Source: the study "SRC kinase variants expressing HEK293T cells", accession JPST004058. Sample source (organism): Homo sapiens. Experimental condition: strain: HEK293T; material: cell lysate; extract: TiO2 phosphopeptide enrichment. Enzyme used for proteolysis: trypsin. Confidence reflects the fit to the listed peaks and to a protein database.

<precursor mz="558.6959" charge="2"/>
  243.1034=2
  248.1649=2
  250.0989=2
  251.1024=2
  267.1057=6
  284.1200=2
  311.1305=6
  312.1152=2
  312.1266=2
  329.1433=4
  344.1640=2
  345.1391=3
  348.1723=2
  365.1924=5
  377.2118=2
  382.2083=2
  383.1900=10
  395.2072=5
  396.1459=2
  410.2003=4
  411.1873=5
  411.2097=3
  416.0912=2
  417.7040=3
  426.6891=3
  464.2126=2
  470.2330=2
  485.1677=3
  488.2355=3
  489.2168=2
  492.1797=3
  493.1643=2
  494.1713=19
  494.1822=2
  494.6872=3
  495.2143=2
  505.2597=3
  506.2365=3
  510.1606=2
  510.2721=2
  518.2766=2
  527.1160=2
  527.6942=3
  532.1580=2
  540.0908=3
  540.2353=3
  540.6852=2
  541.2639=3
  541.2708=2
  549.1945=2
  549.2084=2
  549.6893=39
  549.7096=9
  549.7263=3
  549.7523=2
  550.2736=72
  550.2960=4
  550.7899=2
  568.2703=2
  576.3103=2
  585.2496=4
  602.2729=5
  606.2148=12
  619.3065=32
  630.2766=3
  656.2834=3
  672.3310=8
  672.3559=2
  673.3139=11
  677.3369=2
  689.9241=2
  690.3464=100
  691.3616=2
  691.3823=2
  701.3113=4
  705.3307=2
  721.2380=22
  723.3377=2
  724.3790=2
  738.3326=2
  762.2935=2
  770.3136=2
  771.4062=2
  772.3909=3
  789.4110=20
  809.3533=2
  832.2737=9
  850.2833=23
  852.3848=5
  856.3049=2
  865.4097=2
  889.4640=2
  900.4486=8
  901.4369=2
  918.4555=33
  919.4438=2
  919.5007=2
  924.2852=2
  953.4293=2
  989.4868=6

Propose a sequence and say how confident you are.
EHEDGY(ph)MR
Certainty: 99%
Also possible: nothing close

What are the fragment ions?
267.1057 -> b2, 396.1459 -> b3, 485.1677 -> y7-H2O++, 493.1643 -> b4-H2O, 494.1713 -> y7++, 532.1580 -> y3-NH3, 549.1945 -> y3, 549.6893 -> prec-H2O++, 606.2148 -> y4, 721.2380 -> y5, 832.2737 -> y6-H2O, 850.2833 -> y6
Probably co-isolated: QAEVANQETK [z=2] - 329.1433 -> b3, 505.2597 -> y4, 619.3065 -> y5, 690.3464 -> y6, 789.4110 -> y7, 918.4555 -> y8, 989.4868 -> y9